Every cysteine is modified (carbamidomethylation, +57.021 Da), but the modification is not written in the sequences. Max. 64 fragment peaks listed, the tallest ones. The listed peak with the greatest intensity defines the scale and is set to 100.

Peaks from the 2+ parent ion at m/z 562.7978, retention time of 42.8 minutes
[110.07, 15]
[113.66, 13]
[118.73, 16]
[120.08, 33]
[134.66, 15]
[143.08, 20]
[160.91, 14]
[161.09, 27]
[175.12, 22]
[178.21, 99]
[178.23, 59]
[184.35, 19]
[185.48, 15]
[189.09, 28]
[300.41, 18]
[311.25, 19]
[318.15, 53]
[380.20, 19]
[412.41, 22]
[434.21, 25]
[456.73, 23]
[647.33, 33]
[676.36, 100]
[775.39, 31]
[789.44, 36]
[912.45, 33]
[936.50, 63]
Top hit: STFIK(+114.04)QMR [75%]; else STFLK(+114.04)QMR [25%]
Measured neutral mass: 1123.581 Da
Fragment annotation under the best match: y1 (175.12) | y3 (434.21) | y4 (676.36) | y5 (789.44) | y6 (936.50) | b2 (189.09) | b3-H2O (318.15) | a2 (161.09) | imm F (120.08)

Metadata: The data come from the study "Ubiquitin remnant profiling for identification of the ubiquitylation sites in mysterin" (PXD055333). This one is from Homo sapiens. The sample: strain: HEK293T; material: cells; genotype: mysterin RZ finger mutant (H4509A) overexpression; extract: K-ε-GG ubiquitin remnant peptide enrichment. Digestion enzyme: trypsin. Spectra from Orbitrap Fusion Lumos, fragmentation method HCD.